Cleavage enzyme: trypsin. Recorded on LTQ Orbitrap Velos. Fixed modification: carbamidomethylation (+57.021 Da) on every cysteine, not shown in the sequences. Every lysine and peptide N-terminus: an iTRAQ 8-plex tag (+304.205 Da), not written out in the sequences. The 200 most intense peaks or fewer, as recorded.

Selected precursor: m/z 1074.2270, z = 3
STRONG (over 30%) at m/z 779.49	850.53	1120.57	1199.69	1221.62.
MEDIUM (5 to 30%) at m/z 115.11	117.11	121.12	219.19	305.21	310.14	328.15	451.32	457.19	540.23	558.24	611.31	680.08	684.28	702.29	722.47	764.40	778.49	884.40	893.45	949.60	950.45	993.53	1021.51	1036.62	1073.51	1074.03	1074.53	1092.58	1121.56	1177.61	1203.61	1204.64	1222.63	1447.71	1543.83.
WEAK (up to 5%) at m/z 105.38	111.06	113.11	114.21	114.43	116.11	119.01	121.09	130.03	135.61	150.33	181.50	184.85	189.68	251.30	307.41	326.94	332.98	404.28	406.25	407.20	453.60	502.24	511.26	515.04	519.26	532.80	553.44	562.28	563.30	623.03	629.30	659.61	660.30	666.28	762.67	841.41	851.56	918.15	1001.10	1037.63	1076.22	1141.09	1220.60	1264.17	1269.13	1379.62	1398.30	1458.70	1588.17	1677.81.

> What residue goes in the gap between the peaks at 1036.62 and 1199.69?
The distance between the peaks is 163.07, which fits the residue mass of tyrosine (Y), 163.06.

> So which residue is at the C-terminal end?
Lysine (K)

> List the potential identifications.
TATADEGAVTPETETGSVYSVAGGTIK - almost certain

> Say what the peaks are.
113.11: tag reporter; 115.11: tag reporter; 116.11: tag reporter; 117.11: tag reporter; 121.12: tag reporter; 310.14: internal TPE-H2O; 328.15: internal TPE; 451.32: y1; 457.19: internal PETE; 722.47: y4; 764.40: b5; 779.49: y5; 850.53: y6; 893.45: b6; 949.60: y7; 1021.51: b8; 1036.62: y8; 1037.63: y8 isotope; 1092.58: a9; 1120.57: b9; 1199.69: y9; 1203.61: b10-H2O; 1220.60: y22-NH3++; 1221.62: b10; 1222.63: b10 isotope; 1447.71: b12; 1677.81: b14

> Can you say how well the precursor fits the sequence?
Since the calculated m/z is 1074.2275, the error works out to -0.5 ppm.

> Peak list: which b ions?
b5, b6, b8, b9, b10, b12 and b14.

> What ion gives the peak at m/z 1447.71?
Ion: b12. m/z: 1447.71. Corresponds to the first 12 residues (TATADEGAVTPE), charge 1+.